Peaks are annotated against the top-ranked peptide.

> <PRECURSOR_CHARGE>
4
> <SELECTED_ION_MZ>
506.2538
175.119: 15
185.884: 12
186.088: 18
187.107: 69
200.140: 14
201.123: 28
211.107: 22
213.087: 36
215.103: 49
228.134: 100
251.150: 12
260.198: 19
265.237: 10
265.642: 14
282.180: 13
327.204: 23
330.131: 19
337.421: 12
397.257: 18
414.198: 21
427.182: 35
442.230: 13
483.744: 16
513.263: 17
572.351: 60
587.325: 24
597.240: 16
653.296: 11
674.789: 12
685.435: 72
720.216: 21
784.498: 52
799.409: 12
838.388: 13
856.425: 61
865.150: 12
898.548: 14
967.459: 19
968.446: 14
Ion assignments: {"y2": 260.198, "y3": 397.257, "y4": 587.325, "y6": 799.409, "y7": 856.425, "b2": 215.103, "b4": 442.230, "b5": 513.263, "y8-NH3": 967.459, "y8-H2O(2+)": 483.744, "a2": 187.107, "internal-DVD": 330.131, "internal-DINA": 414.198, "internal-PDVD": 427.182}
Sequence: VDINAPDVDVQGPDW[Trp->Kynurenin]HLK [0.40]
Neutral mass: 2020.986 Da

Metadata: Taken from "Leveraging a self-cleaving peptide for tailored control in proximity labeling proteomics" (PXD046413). Origin (species): Homo sapiens. Recorded for this sample: material: cells; extract: streptavidin pull-down of biotinylated proteins. Digestion protease: trypsin. Instrument of acquisition: Q Exactive HF. Multiply charged fragments may be listed at their singly charged m/z, since the data were charge-deconvoluted.